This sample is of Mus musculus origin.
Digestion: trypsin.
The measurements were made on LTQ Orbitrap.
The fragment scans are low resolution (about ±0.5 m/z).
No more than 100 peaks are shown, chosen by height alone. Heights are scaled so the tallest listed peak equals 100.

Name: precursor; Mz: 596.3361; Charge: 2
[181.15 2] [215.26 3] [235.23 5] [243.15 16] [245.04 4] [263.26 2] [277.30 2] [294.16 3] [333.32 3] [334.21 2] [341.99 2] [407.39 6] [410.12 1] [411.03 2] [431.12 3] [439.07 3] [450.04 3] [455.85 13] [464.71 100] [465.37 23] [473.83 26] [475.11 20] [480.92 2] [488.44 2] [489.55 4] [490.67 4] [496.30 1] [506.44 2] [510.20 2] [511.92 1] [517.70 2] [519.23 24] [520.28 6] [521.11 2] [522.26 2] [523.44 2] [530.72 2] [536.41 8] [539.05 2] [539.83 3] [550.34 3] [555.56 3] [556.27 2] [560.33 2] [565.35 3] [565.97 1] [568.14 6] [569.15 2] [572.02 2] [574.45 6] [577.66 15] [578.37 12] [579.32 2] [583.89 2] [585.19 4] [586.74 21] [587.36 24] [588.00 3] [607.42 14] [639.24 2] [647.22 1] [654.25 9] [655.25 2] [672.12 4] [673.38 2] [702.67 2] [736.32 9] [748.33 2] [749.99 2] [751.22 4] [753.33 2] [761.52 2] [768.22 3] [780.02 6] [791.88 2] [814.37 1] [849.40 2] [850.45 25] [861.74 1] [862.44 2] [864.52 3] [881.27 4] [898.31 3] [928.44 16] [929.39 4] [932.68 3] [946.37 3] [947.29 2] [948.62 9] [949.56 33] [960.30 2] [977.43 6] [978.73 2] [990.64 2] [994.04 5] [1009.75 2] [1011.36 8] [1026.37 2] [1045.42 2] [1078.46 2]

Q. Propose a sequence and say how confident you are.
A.
* LEVNEAELLR(+6.02) - 0.99

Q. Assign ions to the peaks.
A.
m/z 949.56: y8
m/z 850.45: y7
m/z 587.36: parent-H2O++
m/z 243.15: b2
m/z 607.42: y5
m/z 736.32: y6
m/z 536.41: y4
m/z 407.39: y3
m/z 294.16: y2
m/z 539.83: y9++
m/z 215.26: a2
m/z 639.24: b6-NH3

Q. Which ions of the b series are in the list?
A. b2.

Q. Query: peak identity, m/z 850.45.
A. At m/z 850.45: y7, corresponding to the last 7 residues (NEAELLR), charge 1+.

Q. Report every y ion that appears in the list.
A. y2, y3, y4, y5, y6, y7, y8 and y9.

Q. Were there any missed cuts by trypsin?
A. There are none.